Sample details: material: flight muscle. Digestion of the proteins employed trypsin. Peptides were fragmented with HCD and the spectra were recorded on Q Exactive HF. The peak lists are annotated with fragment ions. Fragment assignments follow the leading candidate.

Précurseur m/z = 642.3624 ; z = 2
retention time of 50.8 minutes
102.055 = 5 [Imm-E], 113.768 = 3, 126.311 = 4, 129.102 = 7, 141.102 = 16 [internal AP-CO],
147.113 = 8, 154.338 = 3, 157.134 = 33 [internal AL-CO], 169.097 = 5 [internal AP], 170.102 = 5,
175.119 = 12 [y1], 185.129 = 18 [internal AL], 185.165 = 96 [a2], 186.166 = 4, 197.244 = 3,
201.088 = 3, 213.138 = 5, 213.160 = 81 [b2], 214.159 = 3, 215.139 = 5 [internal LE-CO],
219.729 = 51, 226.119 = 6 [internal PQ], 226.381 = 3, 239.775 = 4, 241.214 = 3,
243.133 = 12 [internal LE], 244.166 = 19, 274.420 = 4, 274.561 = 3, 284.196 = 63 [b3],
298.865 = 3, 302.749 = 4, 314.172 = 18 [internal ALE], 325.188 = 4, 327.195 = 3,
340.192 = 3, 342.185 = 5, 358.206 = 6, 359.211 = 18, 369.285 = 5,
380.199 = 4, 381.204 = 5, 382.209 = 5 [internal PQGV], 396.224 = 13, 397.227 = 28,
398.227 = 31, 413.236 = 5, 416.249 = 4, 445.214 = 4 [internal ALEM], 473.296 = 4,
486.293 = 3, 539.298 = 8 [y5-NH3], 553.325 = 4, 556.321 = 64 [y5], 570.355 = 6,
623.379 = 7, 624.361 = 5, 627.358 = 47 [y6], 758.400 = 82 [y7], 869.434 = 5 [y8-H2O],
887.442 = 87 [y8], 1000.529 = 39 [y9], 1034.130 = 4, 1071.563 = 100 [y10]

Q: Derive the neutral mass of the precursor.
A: 1282.710 Da; that is (m/z − 1.00728) times 2.

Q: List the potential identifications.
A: IVALEMAPQGVR, 99%